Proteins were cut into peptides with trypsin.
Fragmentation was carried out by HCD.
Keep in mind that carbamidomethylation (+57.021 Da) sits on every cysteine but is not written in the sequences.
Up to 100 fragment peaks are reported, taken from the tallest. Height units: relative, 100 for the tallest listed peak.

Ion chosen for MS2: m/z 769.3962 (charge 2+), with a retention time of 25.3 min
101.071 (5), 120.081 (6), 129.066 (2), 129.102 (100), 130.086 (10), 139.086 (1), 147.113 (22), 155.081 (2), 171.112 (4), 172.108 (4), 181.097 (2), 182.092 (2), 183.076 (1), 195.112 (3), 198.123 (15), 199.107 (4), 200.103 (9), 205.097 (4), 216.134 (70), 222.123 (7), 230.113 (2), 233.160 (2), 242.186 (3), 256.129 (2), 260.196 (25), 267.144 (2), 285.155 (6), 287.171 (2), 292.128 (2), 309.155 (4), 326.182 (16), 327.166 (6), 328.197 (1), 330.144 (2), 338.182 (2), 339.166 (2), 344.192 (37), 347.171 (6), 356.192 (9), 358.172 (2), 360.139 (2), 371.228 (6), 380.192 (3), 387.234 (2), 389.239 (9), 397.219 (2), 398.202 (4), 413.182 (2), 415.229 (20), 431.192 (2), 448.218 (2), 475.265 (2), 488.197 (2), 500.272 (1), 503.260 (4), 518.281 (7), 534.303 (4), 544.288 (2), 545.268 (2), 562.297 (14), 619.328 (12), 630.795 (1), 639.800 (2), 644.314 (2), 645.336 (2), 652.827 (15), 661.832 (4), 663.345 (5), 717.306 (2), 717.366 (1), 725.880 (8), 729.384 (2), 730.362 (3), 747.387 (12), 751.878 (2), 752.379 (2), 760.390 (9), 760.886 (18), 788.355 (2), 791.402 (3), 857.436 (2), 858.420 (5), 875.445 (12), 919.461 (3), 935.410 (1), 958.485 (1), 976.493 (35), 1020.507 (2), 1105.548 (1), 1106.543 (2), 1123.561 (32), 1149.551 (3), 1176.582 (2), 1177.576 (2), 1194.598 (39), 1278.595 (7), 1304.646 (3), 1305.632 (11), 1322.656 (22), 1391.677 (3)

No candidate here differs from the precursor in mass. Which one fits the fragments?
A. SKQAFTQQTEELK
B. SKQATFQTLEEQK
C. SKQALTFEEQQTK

A, SKQAFTQQTEELK. How many b and y ions does each candidate match? 25 for A, 14 for B and 10 for C.

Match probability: 99%
Peak labels: 129.102 = y1-H2O+, 216.134 = b2+, 1194.598 = y10+, 344.192 = b3+, 976.493 = y8+, 1123.561 = y9+, 260.196 = y2+, 147.113 = y1+, 1322.656 = y11+, 415.229 = b4+, 760.886 = prec-NH3++, 326.182 = b3-H2O+, 198.123 = b2-H2O+, 652.827 = y11-H2O++, 562.297 = b5+, 619.328 = y5+, 875.445 = y7+, 747.387 = y6+, 1305.632 = y11-NH3+, 130.086 = y1-NH3+, 389.239 = y3+, 200.103 = int QA, 760.390 = prec-H2O++, 725.880 = y12++, 518.281 = y4+, 1278.595 = b11+, 347.171 = int QAF, 120.081 = immonium F, 371.228 = y3-H2O+, 327.166 = b3-NH3+, 858.420 = y7-NH3+, 663.345 = b6+, 101.071 = immonium Q, 661.832 = y11++, 199.107 = b2-NH3+, 172.108 = int QA-CO, 534.303 = a5+, 398.202 = b4-NH3+, 730.362 = y6-NH3+, 1304.646 = y11-H2O+, 242.186 = y2-H2O+, 1391.677 = b12+, 919.461 = b8+, 791.402 = b7+, 1149.551 = b10+, 645.336 = b6-H2O+, 230.113 = int TQ, 639.800 = b11++, 857.436 = y7-H2O+, 545.268 = b5-NH3+, 1177.576 = y10-NH3+, 1176.582 = y10-H2O+, 448.218 = int QAFT, 544.288 = b5-H2O+, 475.265 = int KQAF, 397.219 = b4-H2O+, 729.384 = y6-H2O+, 387.234 = a4+, 360.139 = int TEE, 358.172 = int TQQ, 1020.507 = b9+, 1106.543 = y9-NH3+, 488.197 = int QTEE, 1105.548 = y9-H2O+, 328.197 = int KQA, 630.795 = b11-H2O++, 717.366 = y12-NH3++, 500.272 = y4-H2O+, 958.485 = y8-H2O+